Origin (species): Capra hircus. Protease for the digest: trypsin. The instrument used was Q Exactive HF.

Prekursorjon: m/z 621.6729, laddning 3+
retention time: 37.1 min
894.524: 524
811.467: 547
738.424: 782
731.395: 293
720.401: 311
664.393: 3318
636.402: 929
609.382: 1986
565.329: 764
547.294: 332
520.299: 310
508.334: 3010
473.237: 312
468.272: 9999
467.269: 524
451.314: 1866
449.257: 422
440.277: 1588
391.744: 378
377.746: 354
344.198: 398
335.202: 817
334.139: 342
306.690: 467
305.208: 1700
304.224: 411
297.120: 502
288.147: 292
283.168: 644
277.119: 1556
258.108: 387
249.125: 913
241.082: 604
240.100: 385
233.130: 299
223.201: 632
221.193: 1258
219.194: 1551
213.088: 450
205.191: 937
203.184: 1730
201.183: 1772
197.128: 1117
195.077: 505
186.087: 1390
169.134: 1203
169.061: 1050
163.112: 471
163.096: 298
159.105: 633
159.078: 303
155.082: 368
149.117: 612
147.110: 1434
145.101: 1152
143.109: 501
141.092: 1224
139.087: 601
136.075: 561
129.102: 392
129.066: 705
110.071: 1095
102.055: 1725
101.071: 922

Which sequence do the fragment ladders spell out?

Precursor neutral mass is 1861.997 Da (m/z 621.6729, charge state 3+).

The y series is read from the C-terminus and starts from water plus a proton (19.018):
y1 451.314: +432.296 = K(+304.21)
y2 508.334: +57.020 = G
y3 609.382: +101.048 = T
y4 738.424: +129.042 = E
Spacing between the final y ion and MH+: 1124.58 = a stretch of undetermined residues

We read the b series from the N-terminus, starting from a proton (1.007):
b1 468.272: +467.265 = Y with the terminal +304.21
b2 565.329: +97.057 = P
b3 664.393: +99.064 = V
b4 811.467: +147.074 = F

b 811.467 plus y 738.424 differs from the neutral mass plus two protons by 314.12 = a mass that would fit Q + W

These steps get as far as [iTRAQ8plex]-YPVF<gap 314.12>ETGK[iTRAQ8plex], leaving the gaps open.

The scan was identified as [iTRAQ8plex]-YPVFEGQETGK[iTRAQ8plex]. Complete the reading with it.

Gap 314.12 -> EGQ (314.123)
The whole peptide comes to 1862.004 Da, against 1861.997 measured.

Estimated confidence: 0.99
Fragment annotation: [(451.314, "y1"), (508.334, "y2"), (609.382, "y3"), (738.424, "y4"), (468.272, "b1"), (565.329, "b2"), (664.393, "b3"), (811.467, "b4"), (440.277, "a1"), (636.402, "a3"), (334.139, "FEG internal"), (473.237, "PVFE internal"), (101.071, "imm(Q)"), (102.055, "imm(E)"), (136.075, "imm(Y)"), (305.208, "cleaved tag")]